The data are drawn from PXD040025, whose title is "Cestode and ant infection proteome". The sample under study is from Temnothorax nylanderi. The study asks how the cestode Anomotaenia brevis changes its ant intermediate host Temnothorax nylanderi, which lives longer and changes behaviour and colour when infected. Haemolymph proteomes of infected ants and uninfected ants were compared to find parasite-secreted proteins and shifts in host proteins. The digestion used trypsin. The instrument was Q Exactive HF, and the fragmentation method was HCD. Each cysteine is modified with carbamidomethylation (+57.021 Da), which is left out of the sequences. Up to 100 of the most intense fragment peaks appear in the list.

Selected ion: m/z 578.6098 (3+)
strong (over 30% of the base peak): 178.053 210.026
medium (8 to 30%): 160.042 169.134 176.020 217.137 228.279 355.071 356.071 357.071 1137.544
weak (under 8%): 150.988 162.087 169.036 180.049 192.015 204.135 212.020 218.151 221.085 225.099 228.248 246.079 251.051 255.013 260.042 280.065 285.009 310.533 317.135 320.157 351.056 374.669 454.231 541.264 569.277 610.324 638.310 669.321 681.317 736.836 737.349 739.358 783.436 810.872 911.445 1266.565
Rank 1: LMQSHPETAEQTYAK, high
PTMs: none | Calculated mass: 1732.8090 Da | Mass error: -0.8 ppm | Cleavages seen: 7 of 14 | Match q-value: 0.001
Annotation: 218.151 is y2, 610.324 is y5, 739.358 is y6, 911.445 is y8, 1137.544 is y10, 569.277 is y10^2, 681.317 is y12^2, 810.872 is y14^2, 736.836 is y13-NH3^2, 217.137 is a2